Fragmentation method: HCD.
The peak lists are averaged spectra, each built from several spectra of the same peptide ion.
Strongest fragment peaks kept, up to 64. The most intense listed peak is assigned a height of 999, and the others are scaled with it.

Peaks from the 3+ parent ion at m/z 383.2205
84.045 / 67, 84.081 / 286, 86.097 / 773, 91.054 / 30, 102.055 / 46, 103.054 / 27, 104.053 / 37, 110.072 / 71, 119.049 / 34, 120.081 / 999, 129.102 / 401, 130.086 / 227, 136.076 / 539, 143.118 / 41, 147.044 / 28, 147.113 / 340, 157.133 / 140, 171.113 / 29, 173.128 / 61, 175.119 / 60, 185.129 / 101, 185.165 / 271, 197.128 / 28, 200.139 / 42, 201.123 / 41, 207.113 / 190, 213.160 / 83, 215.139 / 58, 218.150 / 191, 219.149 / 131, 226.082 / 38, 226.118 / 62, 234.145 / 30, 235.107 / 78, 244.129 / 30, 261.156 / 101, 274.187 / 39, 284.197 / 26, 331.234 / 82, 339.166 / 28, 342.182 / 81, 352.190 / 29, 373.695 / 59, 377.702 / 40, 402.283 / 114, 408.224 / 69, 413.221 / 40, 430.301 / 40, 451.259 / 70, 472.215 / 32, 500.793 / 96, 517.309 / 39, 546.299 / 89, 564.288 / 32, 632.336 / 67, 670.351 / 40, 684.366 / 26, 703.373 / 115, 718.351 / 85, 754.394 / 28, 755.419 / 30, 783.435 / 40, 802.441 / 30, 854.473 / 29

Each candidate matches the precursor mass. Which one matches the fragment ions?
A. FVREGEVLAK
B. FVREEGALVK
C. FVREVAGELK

Selected: A, FVREGEVLAK.

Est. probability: 99%
What each peak is:
Imm-F 120.081
Imm-L/I 86.097
y(1)-H2O 129.102
y(1) 147.113
Imm-K-NH3 84.081
internal VL-CO 185.165
y(1)-NH3 130.086
y(2) 218.150
internal LA-CO 157.133
a(2) 219.149
internal LA 185.129
y(9) 2+ 500.793
b(6) 718.351
internal VL 213.160
y(3) 331.234
y(8) 2+ 451.259
Imm-E-H2O 84.045
Imm-E 102.055
y(2)-H2O 200.139
y(2)-NH3 201.123
y(4) 430.301
internal REGE 472.215
internal VLA 284.197